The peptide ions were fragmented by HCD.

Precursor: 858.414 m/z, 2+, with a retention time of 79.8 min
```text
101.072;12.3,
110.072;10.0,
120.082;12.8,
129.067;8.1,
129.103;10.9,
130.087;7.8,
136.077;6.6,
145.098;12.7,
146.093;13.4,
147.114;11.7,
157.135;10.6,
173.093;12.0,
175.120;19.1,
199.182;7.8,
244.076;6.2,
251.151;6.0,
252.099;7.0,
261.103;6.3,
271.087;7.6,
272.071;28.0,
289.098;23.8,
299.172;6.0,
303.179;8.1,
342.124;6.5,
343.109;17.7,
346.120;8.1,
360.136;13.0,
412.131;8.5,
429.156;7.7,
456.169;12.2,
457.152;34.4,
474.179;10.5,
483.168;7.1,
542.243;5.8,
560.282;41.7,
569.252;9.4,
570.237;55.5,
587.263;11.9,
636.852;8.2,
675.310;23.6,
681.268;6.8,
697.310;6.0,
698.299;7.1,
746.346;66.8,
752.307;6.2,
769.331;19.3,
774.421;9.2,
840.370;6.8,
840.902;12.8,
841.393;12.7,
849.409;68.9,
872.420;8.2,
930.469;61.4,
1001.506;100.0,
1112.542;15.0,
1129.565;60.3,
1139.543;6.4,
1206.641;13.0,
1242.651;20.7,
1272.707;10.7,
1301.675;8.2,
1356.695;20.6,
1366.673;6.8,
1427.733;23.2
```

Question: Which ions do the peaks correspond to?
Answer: y5 = 560.282; y6 = 675.310; y7 = 746.346; y9 = 930.469; y10 = 1001.506; y11 = 1129.565; y12 = 1242.651; y13 = 1356.695; y14 = 1427.733; b2 = 289.098; b3 = 360.136; b4 = 474.179; b5 = 587.263; y11-NH3 = 1112.542; b2-H2O = 271.087; b2-NH3 = 272.071; b3-H2O = 342.124; b3-NH3 = 343.109; b4-H2O = 456.169; b4-NH3 = 457.152; b5-H2O = 569.252; b5-NH3 = 570.237; b6-H2O = 697.310; b6-NH3 = 698.299; b7-NH3 = 769.331; b8-NH3 = 840.370; a1 = 101.072; a2 = 261.103; p-H2O++ = 849.409; ANL internal = 299.172; C(cam)AN internal = 346.120

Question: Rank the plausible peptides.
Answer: {"QC(cam)ANLQAAIADAEQRG": 0.99}

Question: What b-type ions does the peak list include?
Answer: b2, b3, b4 and b5.